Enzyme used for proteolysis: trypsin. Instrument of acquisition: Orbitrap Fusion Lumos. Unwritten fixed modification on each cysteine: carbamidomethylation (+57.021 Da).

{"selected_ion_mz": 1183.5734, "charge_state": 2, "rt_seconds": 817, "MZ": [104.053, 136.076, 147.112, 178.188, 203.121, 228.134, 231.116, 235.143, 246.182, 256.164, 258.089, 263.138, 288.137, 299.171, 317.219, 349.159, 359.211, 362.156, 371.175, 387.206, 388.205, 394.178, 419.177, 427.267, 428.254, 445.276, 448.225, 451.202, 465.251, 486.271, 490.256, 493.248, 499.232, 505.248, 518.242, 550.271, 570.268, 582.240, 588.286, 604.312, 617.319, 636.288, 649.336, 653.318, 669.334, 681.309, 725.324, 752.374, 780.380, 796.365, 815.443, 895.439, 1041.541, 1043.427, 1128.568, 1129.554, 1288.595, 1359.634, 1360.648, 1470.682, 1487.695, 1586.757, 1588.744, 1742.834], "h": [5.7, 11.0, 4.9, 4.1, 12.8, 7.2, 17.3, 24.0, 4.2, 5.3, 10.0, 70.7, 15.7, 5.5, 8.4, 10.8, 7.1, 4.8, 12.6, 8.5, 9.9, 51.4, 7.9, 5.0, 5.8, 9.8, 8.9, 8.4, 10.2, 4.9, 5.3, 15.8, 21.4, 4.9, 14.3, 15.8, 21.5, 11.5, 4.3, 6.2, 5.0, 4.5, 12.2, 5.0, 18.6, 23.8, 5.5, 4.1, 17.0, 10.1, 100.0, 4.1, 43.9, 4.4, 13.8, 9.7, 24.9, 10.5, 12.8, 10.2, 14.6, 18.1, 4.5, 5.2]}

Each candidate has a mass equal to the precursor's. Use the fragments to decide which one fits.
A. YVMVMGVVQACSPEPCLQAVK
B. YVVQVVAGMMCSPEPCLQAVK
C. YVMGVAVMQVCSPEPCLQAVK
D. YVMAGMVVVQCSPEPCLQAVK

It is A, YVMVMGVVQACSPEPCLQAVK. Matched b and y ions per candidate: 17 for A, 9 for B, 12 for C and 10 for D.

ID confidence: 0.99
Fragment ions: y1 (147.11), y2 (246.18), y3 (317.22), y4 (445.28), y7 (815.44), y9 (1041.54), y10 (1128.57), y11 (1288.60), y12 (1359.63), y13 (1487.70), y14 (1586.76), y16 (1742.83), b2 (263.14), b3 (394.18), b4 (493.25), b6 (681.31), b7 (780.38), y4-H2O (427.27), y4-NH3 (428.25), y11-NH3++ (636.29), y13-NH3 (1470.68), a2 (235.14), a4 (465.25), a6 (653.32), internal VM-CO (203.12), internal VQ (228.13), internal VM (231.12), internal GVV (256.16), internal PC (258.09), internal VMG (288.14), internal VQA (299.17), internal MVM (362.16), internal PCL (371.18), internal VMGV (387.21), internal MVMG (419.18), internal PCLQ (499.23), internal PCLQA (570.27), internal PCLQAV (669.33), internal PEPCLQ (725.32), M immonium (104.05), Y immonium (136.08), y12 isotope (1360.65)